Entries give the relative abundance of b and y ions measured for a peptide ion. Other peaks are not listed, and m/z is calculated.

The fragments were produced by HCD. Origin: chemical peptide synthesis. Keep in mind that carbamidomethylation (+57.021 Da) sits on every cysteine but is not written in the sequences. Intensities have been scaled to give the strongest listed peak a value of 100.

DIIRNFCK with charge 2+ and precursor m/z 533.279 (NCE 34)
147.113	100	y1
229.118	46	b2
307.143	52	y2
380.211	5	b6^2+
419.224	32	y6^2+
454.212	6	y3
475.766	64	y7^2+
498.303	17	b4
568.255	9	y4
612.346	39	b5
724.356	30	y5
759.415	73	b6
837.440	77	y6
919.445	39	b7

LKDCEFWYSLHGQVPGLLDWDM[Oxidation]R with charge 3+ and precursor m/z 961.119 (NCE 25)
175.119	10	y1
242.186	19	b2
322.154	33	y2
357.213	10	b3
559.769	20	y9^2+
623.261	20	y4
646.286	5	b5
740.340	12	b11^2+
768.851	6	b12^2+
770.372	13	y13^2+
793.355	9	b6
826.914	9	y14^2+
832.880	37	b13^2+
851.372	9	y6
870.430	5	y15^2+
882.414	84	b14^2+
951.962	7	y16^2+
1015.993	7	b17^2+
1045.002	7	y17^2+
1072.535	7	b18^2+
1118.530	100	y9
1142.498	7	b8
1217.598	7	y10
1229.530	9	b9
1280.602	9	b21^2+
1320.586	15	y21^2+
1342.614	9	b10
1345.657	6	y11
1402.678	14	y12
1479.673	5	b11

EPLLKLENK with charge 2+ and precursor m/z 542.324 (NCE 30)
147.113	38	y1
227.103	9	b2
261.156	89	y2
316.192	3	y5^2+
340.187	5	b3
372.734	16	y6^2+
390.198	20	y3
429.276	30	y7^2+
453.271	5	b4
477.803	78	y8^2+
503.282	79	y4
631.377	100	y5
694.450	6	b6
744.461	58	y6
823.492	9	b7
857.545	40	y7
937.535	12	b8

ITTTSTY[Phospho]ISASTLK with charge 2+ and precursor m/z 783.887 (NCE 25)
147.113	6	y1
215.139	29	b2
260.197	3	y2
316.187	1	b3
361.245	6	y3
417.234	7	b4
448.277	12	y4
504.266	2	b5
519.314	10	y5
532.257	6	y9^2+
575.773	25	y10^2+
606.346	25	y6
626.297	18	y11^2+
676.821	49	y12^2+
719.430	32	y7
727.345	20	y13^2+
848.344	6	b7
961.428	2	b8
962.459	40	y8
1063.507	58	y9
1150.539	100	y10
1251.587	46	y11
1352.635	41	y12
1453.682	6	y13

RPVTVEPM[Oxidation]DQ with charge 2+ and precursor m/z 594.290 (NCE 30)
147.076	31	y1
254.161	2	b2
262.103	23	y2
353.230	6	b3
390.224	7	b7^2+
409.139	5	y3
454.277	3	b4
463.742	3	b8^2+
506.192	47	y4
521.255	5	b9^2+
553.346	14	b5
635.234	2	y5
682.388	100	b6
926.476	20	b8
1041.503	14	b9